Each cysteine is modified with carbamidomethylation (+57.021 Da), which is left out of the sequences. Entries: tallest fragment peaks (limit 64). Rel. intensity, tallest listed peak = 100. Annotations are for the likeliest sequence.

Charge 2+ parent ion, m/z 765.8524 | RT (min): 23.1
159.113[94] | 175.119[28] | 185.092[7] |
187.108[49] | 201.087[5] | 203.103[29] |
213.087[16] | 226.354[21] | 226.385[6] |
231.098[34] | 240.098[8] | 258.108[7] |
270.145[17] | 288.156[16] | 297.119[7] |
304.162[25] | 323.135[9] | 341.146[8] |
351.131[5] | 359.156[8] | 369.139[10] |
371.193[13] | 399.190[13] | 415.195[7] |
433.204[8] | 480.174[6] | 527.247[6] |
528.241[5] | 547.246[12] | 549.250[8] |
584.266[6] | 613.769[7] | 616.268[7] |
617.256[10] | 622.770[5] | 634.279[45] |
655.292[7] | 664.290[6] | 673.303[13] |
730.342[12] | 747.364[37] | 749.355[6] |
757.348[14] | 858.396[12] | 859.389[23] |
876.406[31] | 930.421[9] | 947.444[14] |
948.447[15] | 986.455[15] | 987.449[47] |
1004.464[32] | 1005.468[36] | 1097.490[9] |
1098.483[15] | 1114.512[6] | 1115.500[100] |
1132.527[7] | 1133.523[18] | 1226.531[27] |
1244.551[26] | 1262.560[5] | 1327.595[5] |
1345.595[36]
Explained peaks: [(159.113, "a2"), (175.119, "y1"), (185.092, "int. TE(-h2o)-CO"), (187.108, "b2"), (201.087, "int. AE"), (213.087, "int. TE(-h2o)"), (240.098, "int. E(-h2o)Q"), (258.108, "int. GAE"), (270.145, "b3-H2O"), (288.156, "b3"), (297.119, "int. E(-h2o)QG"), (304.162, "y2"), (323.135, "int. TE(-h2o)Q-H2O"), (341.146, "int. TE(-h2o)Q"), (371.193, "a4"), (399.190, "b4"), (415.195, "y3-H2O"), (433.204, "y3"), (527.247, "b5"), (547.246, "y4"), (584.266, "b6"), (613.769, "y11-NH3++"), (616.268, "y5-H2O"), (617.256, "y5-NH3"), (634.279, "y5"), (664.290, "y12-NH3++"), (730.342, "y6-NH3"), (747.364, "y6"), (757.348, "precursor-NH3++"), (858.396, "y7-H2O"), (876.406, "y7"), (930.421, "y8-NH3"), (947.444, "y8"), (948.447, "y8 isotope"), (986.455, "y9-H2O"), (1004.464, "y9"), (1005.468, "y9 isotope"), (1114.512, "y10-H2O"), (1115.500, "y10-NH3"), (1132.527, "y10"), (1226.531, "y11-NH3")]
What it could be:
* SVTE(-h2o)QGAELSNEER, probability 0.85
Modifications: dehydration on E4
Theoretical neutral mass: 1529.6958 Da
Precursor mass error: -3.6 ppm
Intensity explained: 70%
Cleavages seen: 12 of 13
Source protein: 14-3-3 protein zeta/delta (YWHAZ, P63104)
Location: 28-41
Taxon: Homo sapiens
Neutral mass: 1529.690 Da
Residues the ladder does not order: S1-V2

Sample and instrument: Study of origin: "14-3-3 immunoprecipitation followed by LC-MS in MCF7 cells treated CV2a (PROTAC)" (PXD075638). Taxon: Homo sapiens. Experimental condition: strain: MCF7; material: cells; extract: pan-14-3-3 immunoprecipitation. Digestion was done with trypsin. The measurements used Orbitrap Exploris 480 as the mass spectrometer and HCD for fragmentation.